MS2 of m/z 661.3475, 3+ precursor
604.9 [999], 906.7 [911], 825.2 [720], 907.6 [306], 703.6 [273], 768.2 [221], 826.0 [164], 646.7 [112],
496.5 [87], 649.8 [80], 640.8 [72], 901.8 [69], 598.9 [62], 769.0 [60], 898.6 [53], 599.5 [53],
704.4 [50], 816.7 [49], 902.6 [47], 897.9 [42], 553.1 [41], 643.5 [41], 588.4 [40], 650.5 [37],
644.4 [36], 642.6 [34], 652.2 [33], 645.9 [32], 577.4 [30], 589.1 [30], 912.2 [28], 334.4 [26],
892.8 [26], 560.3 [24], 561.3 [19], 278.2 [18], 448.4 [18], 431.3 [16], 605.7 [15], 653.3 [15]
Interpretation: GLYNEDDALPFKPYVIK [99%]
Modified residues: none
Matched intensity: 68%
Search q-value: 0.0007
Precursor neutral mass: 1981.021 Da
Stretches of unproven order: G1-L2, L9-K17
What each peak is: {"y(9)^2": 553.1, "y(10)^2": 588.4, "y(11)^2": 645.9, "y(12)^2": 703.6, "y(13)^2": 768.2, "y(14)^2": 825.2, "y(15)^2": 906.7, "y(15)^3": 604.9, "b(3)": 334.4, "b(5)": 577.4, "b(5)-NH3": 560.3, "y(8)^2 or b(9)^2": 496.5}

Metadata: The study covers Bathymodiolus thermophilus and Bathymodiolus azoricus. Conditions of this sample: material: gill tissue. Digestion protease: trypsin. Fragment m/z values are accurate only to about 0.5.